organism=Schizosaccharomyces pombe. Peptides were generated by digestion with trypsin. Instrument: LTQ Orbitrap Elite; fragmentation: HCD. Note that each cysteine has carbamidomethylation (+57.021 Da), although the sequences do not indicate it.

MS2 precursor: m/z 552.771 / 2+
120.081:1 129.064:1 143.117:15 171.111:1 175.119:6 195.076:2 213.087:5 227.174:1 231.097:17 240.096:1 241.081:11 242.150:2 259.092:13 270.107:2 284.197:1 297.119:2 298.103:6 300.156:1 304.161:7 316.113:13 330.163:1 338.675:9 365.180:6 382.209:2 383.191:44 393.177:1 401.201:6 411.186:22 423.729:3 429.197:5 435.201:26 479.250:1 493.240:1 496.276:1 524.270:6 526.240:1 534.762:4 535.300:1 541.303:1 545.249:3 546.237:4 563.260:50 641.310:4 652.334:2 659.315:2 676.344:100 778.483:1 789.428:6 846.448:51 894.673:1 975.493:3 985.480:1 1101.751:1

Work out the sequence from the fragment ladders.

Neutral mass 1103.527 Da (precursor m/z 552.771, 2+).

y ions in order from the C-terminus, measured from water plus a proton (19.018):
y1 175.119: +156.101 = R
y2 304.161: +129.042 = E
y3 435.201: +131.040 = M
y4 563.260: +128.059 = Q
y5 676.344: +113.084 = L/I
y6 789.428: +113.084 = L/I
y7 846.448: +57.020 = G
y8 975.493: +129.045 = a mass that would fit E
Final y -> MH+: 129.04 = E

b series, N-terminal end first, starting from the mass of a proton (1.007):
b2 259.092: +258.085 = a mass that would fit E + E
b3 316.113: +57.021 = G
b4 429.197: +113.084 = L/I

Partial sequence: E(129.045 Da)GLLQMER. Each L may be isoleucine.

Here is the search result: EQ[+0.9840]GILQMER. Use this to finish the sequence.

Gap 129.045 -> Q[+0.9840] (129.043)
Total: 1103.528 Da calculated, 1103.527 Da from the precursor.

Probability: 99%
Ions assigned:
  175.119 y1
  304.161 y2
  435.201 y3
  563.260 y4
  676.344 y5
  338.675 y5 2+
  789.428 y6
  846.448 y7
  423.729 y7 2+
  975.493 y8
  259.092 b2
  316.113 b3
  429.197 b4
  545.249 y4-H2O
  546.237 y4-NH3
  659.315 y5-NH3
  330.163 y5-NH3 2+
  241.081 b2-H2O
  298.103 b3-H2O
  411.186 b4-H2O
  524.270 b5-H2O
  652.334 b6-H2O
  231.097 a2
  401.201 a4
  143.117 GI-CO internal
  171.111 GI internal
  227.174 IL internal
  242.150 LQ internal
  284.197 GIL internal
  300.156 Q[+0.9840]GI internal